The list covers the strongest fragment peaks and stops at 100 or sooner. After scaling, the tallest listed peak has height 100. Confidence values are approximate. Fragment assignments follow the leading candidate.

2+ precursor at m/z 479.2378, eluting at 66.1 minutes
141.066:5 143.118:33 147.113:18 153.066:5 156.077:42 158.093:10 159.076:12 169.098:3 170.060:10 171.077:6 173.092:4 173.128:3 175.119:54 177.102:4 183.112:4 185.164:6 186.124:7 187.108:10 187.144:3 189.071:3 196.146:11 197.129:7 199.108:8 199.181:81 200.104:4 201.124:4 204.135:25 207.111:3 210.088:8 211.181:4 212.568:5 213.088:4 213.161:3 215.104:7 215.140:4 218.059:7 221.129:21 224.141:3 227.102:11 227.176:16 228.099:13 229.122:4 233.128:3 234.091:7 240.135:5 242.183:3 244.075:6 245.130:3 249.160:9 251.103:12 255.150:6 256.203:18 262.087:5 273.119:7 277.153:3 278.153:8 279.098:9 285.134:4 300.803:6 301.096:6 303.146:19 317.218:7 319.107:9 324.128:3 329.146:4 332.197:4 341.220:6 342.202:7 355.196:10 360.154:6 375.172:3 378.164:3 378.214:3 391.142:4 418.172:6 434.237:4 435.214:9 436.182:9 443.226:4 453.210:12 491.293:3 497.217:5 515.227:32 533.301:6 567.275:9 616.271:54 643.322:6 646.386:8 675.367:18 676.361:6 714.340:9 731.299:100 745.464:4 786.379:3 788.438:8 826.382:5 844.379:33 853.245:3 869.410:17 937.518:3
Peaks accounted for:
731.30 → y5
199.18 → a2
616.27 → y4
175.12 → y1
844.38 → y6
227.18 → b2
453.21 → y3
158.09 → y1-NH3
436.18 → y3-NH3
342.20 → b3
273.12 → y2-NH3
Peptide matches:
#1 LLDYYDR (99%)
Modifications: none | Formula: C44H64N10O14 | Precursor mass error: +0.7 ppm | Explained intensity: 36% | Bonds covered: 5 of 6 | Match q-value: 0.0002 | Species: Rattus norvegicus | Order not fixed by the main ion series: Y5-D6

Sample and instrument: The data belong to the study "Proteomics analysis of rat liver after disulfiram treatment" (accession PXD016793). The sample was obtained from Rattus norvegicus. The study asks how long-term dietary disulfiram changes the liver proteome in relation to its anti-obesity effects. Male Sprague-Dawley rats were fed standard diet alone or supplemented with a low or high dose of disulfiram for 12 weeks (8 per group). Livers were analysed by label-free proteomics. Sample details: strain: Sprague-Dawley; material: liver; treatment: none (standard diet alone); dose: 0 mg/kg body weight; medium: standard diet; time: 12 weeks. Proteins were cut into peptides with trypsin. Instrument: Q Exactive; fragmentation: HCD.